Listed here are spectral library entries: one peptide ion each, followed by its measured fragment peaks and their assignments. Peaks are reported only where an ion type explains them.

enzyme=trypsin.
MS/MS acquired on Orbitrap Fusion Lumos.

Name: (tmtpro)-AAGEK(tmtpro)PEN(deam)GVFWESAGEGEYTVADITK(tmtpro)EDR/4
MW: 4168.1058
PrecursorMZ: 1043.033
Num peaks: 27
175.119 14 y1
290.146 10 y2
305.213 12 tag ion
376.251 16 b1
447.287 11 b2
533.327 61 b5^2+
633.351 15 b4
646.378 27 b7^2+
703.892 100 b8^2+
726.405 9 y10^2+
732.402 14 b9^2+
781.936 25 b10^2+
807.936 10 y11^2+
855.470 39 b11^2+
900.967 12 y13^2+
948.510 12 b12^2+
993.991 14 y15^2+
1013.034 21 b13^2+
1038.539 14 precursor-18^4+
1038.781 24 precursor-17^4+
1039.025 15 precursor-17^4+ isotope
1180.657 13 y7
1230.593 9 y19^2+
1251.687 24 y8
1382.181 27 y22^2+
1406.777 9 b8
1451.800 13 y10
How sure: confident, 99%

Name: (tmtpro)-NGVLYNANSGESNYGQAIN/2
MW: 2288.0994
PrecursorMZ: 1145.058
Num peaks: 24
136.075 11 imm. Y
186.087 15 NA internal
246.144 6 y2
257.124 30 GQA internal
278.112 9 YN internal
349.149 14 YNA internal
365.145 7 SNY internal
370.208 6 GQAI internal
419.258 24 b1
420.187 9 YGQA internal
476.279 21 b2
547.353 25 a3
575.347 88 b3
660.434 6 a4
688.431 100 b4
823.498 9 a5
851.494 58 b5
937.542 6 a6
965.536 54 b6
1036.573 47 b7
1150.615 30 b8
1237.653 16 b9
1423.712 16 b11
1424.710 16 b11 isotope
How sure: confident, 99%

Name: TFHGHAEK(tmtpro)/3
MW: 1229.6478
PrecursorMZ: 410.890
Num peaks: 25
110.071 49 imm. H
120.081 31 imm. F
195.087 47 HG internal
221.128 100 a2
266.125 8 GHA internal
281.680 10 y2-18^2+
285.134 13 FH internal
290.635 10 b5^2+
305.215 12 tag ion
326.153 7 b6^2+
328.185 16 y6^3+
332.147 18 HGH internal
386.183 8 b3
394.732 46 y4^2+
403.183 11 HGHA internal
423.244 24 y5^2+
451.320 67 y1
482.769 12 y6-18^2+
491.774 30 y6^2+
562.353 11 y2-18
580.266 12 b5
580.362 60 y2
651.401 65 y3
788.460 12 y4
845.485 9 y5
How sure: confident, 99%

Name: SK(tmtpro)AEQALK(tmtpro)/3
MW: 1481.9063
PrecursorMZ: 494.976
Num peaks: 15
201.088 8 AE internal
287.188 25 b3-18^2+
305.215 16 tag ion
360.716 14 b4^2+
451.320 100 y1
451.751 14 b6-17^2+
460.263 10 b6^2+
520.342 20 b2
564.404 74 y2
591.381 13 b3
635.442 46 y3
702.412 17 b4-18
720.425 14 b4
746.473 6 y4-17
763.499 8 y4
How sure: confident, 99%

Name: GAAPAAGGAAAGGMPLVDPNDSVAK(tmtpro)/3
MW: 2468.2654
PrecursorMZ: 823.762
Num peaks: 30
183.149 5 PL-28 internal
211.144 8 PL internal
212.103 8 PN internal
240.134 5 AAP internal
297.155 5 b4
310.212 3 PLV internal
327.129 21 DPN internal
354.177 4 PAAGG internal
368.192 5 b5
414.160 8 PNDS internal
425.212 5 PAAGGA internal
425.239 19 PLVD internal
439.230 6 b6
442.156 7 DPND internal
451.320 34 y1
496.252 11 b7
517.794 11 y7^2+
522.357 100 y2
553.272 4 b8
621.425 21 y3
624.308 7 b9
695.346 7 b10
708.457 20 y4
729.911 3 y11^2+
766.382 5 b11
880.424 8 b13
937.530 5 y6
1011.465 13 b14
1034.579 19 y7
1149.609 8 y8
How sure: confident, 99%